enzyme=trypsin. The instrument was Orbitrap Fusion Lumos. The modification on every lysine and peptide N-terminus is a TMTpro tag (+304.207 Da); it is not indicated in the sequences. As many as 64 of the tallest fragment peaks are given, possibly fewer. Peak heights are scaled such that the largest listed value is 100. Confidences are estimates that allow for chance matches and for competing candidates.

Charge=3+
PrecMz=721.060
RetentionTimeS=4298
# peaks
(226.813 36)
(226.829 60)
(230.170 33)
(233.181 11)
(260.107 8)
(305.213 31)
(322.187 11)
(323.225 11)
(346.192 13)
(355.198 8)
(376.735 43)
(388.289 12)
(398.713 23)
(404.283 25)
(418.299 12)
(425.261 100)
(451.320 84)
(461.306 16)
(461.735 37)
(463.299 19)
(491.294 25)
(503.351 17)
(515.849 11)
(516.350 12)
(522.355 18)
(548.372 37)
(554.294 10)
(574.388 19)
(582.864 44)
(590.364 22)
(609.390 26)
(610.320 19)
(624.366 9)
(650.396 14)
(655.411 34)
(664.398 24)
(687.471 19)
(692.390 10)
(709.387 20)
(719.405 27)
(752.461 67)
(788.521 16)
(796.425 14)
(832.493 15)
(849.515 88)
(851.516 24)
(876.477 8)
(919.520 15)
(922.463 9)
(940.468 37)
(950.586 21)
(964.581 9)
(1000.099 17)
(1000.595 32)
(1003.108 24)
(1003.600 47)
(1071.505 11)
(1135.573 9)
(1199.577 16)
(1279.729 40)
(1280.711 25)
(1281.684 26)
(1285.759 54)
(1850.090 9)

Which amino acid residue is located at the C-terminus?
Lysine, symbol K.

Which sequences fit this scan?
* M[Oxidation]ASVSSGMQLPPGFK	0.99

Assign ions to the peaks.
y5(2+) 425.261 | y5 849.515 | y1 451.320 | y4 752.461 | y4(2+) 376.735 | b7 940.468 | y3 655.411 | cleaved tag 305.213 | b4 709.387 | b3 610.320 | b9 1199.577 | y5-17 832.493 | b5 796.425 | b8 1071.505 | b9-64 1135.573 | b7-18 922.463 | b7-64 876.477

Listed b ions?
b3, b4, b5, b7, b8 and b9.

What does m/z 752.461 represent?
The ion at m/z 752.461 is y4, corresponding to the last 4 residues (PGFK), charge 1+.